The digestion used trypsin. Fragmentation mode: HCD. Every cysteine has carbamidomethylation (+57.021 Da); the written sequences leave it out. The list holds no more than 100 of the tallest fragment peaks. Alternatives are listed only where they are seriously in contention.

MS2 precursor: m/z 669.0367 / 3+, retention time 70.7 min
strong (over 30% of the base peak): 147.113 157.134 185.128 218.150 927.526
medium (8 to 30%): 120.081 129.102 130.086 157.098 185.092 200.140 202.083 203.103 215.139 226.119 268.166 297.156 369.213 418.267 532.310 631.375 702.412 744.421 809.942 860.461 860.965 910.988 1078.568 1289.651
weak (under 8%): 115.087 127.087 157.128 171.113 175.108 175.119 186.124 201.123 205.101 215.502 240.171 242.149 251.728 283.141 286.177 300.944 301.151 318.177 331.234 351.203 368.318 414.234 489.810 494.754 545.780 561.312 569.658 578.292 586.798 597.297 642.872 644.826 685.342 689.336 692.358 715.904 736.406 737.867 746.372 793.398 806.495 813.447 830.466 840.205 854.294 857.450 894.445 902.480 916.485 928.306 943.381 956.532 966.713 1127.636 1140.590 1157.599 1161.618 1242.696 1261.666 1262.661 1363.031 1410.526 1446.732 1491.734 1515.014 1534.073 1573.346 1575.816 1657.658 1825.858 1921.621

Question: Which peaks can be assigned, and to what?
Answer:
y1 147.113
y2 218.150
y3 331.234
y4 418.267
y5 532.310
y6 631.375
y7 702.412
y8 830.466
y9 927.526
y11 1127.636
y13^2 715.904
y14^2 744.421
y15^2 809.942
y16^2 860.461
y17^2 910.988
b2 185.128
b3 286.177
b10 1078.568
y1-H2O 129.102
y1-NH3 130.086
y2-H2O 200.140
y2-NH3 201.123
y8-NH3 813.447
y17-NH3^2 902.480
b3-H2O 268.166
b4-H2O 369.213
b11-H2O 1157.599
a2 157.134
internal-SP-CO 157.098
internal-AV 171.113
internal-TT-CO 175.108
internal-SP 185.092
internal-NS 202.083
internal-TT 203.103
internal-LT 215.139
internal-PQ 226.119
internal-VNS-H2O 283.141
internal-PQA 297.156
internal-VNS 301.151
internal-VNSI 414.234
internal-PQAVNS 597.297
imm. F 120.081
y16^2+i 860.965

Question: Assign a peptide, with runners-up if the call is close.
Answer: {"ALTTMGFRLSPQAVNSIAK": "99%"}

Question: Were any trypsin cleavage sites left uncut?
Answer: 1, namely after R8.

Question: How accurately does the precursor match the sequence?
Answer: The error is +2.8 ppm relative to the theoretical m/z of 669.0348.